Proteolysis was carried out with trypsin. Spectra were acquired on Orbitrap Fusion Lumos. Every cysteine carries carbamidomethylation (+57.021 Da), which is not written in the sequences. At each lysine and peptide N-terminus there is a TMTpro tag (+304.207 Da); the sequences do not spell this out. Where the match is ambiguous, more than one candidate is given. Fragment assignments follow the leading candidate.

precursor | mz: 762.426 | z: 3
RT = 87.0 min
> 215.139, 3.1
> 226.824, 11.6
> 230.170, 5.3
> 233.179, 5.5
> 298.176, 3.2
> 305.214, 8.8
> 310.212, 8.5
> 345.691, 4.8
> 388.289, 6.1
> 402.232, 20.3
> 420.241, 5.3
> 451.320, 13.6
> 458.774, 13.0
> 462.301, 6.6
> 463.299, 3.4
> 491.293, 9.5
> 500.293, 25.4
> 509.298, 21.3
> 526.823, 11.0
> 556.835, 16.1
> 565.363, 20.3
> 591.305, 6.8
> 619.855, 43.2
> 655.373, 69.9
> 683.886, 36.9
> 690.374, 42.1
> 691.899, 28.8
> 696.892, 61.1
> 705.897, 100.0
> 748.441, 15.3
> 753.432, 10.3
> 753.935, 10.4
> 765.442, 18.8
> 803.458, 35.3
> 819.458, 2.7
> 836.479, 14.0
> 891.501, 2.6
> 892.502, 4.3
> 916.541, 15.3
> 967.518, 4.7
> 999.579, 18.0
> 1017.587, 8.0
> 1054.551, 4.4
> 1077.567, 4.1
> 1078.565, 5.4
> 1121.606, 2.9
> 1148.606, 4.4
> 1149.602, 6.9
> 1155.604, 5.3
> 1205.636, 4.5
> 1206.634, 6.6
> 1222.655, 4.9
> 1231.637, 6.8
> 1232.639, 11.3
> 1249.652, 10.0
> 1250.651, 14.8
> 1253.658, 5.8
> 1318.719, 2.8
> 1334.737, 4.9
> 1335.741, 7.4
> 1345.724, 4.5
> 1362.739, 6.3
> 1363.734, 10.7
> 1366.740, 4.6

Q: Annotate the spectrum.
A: 451.320 = y1+, 565.363 = y2+, 765.442 = y4+, 836.479 = y5+, 967.518 = y6+, 1054.551 = y7+, 1155.604 = y8+, 420.241 = b1+, 591.305 = b4+, 690.374 = b5+, 803.458 = b6+, 916.541 = b7+, 1017.587 = b8+, 819.458 = y5-NH3+, 999.579 = b8-H2O+, 305.214 = tag ion

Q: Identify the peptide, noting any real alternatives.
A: N(+0.98)GGGVILTITSMAAENK
Confidence in the match: high
Could also be: none in contention

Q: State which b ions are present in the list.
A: b1, b4, b5, b6, b7 and b8.

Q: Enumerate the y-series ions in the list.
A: y1, y2, y4, y5, y6, y7 and y8.

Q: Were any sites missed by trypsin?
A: Count: 0.

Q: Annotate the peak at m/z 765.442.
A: What appears at m/z 765.442 is y4+, namely the last 4 residues (AENK), charge 1+.